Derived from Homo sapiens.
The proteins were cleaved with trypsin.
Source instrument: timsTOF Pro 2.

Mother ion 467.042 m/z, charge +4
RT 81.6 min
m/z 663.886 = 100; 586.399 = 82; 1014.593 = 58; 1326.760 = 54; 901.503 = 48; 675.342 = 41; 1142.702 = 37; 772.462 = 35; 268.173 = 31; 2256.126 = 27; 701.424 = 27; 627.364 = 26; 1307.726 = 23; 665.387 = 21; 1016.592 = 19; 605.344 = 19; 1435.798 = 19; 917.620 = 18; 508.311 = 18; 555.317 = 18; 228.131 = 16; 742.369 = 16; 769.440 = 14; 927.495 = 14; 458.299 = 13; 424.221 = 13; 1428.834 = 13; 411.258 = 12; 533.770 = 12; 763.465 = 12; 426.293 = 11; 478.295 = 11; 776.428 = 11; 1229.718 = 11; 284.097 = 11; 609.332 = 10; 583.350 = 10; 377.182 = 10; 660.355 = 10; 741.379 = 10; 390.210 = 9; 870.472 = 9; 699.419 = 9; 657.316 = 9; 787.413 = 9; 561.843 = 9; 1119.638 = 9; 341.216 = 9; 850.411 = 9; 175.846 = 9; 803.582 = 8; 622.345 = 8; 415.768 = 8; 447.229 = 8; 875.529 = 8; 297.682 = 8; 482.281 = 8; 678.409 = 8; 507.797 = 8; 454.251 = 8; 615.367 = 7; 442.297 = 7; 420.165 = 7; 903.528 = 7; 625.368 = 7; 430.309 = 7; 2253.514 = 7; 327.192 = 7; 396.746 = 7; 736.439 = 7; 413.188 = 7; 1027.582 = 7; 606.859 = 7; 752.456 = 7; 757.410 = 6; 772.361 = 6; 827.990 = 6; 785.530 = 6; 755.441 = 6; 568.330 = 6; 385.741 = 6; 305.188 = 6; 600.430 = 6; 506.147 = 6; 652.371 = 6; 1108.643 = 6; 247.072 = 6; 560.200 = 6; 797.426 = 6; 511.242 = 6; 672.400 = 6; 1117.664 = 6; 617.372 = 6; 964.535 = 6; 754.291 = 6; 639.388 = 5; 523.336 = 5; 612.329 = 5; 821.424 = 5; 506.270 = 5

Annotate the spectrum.
y4 458.299
y5 586.399
y6 701.424
y7 772.462
y8 901.503
y9 1014.593
y9^2 507.797
y11 1229.718
y11^2 615.367
y12 1326.760
y12^2 663.886
y7-17 755.441
int(ILN) 341.216

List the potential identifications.
VILNVPSKLEADKIIGR
Certainty: fairly confident, 90%
Close rivals: none close